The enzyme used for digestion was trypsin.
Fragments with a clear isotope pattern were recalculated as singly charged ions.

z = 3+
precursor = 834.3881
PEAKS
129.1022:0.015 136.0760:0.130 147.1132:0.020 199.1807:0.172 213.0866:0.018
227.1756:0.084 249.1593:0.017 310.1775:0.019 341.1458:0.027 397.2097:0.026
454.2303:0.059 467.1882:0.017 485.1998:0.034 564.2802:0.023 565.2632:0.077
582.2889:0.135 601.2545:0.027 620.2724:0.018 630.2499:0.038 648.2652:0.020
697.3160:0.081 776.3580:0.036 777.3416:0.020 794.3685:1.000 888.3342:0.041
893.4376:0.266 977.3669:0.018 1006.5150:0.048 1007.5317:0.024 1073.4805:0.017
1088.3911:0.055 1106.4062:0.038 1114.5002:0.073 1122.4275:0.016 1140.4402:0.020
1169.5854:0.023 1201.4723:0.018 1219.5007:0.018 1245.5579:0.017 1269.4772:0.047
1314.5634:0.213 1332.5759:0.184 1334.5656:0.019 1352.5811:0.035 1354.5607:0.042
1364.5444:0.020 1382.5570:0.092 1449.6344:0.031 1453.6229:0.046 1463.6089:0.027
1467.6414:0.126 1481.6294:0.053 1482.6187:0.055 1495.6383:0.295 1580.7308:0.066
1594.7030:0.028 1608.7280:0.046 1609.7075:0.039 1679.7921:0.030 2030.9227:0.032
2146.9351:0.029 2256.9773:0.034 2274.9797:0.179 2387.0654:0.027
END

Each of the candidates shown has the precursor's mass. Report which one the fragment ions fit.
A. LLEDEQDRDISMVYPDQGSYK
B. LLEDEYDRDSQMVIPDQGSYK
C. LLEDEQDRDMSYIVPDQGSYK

(C)

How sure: 99%
Fragment annotation: 794.3685: y7, 1495.6383: b12, 893.4376: y8, 1314.5634: b11-H2O, 1332.5759: b11, 2274.9797: y19, 199.1807: a2, 582.2889: y5, 136.0760: Y immonium, 1467.6414: a12, 227.1756: b2, 697.3160: y6, 565.2632: y5-NH3, 1114.5002: b9, 1580.7308: a13, 454.2303: y4, 1006.5150: y9, 1608.7280: b13, 776.3580: y7-H2O, 2256.9773: y19-H2O, 485.1998: int(PDQGS), 2030.9227: y17, 341.1458: int(PDQ), 397.2097: y3, 1169.5854: y10, 564.2802: y5-H2O, 147.1132: y1, 648.2652: int(PDQGSY), 777.3416: y7-NH3, 310.1775: y2, 213.0866: int(PD), 1073.4805: y18²⁺, 129.1022: y1-H2O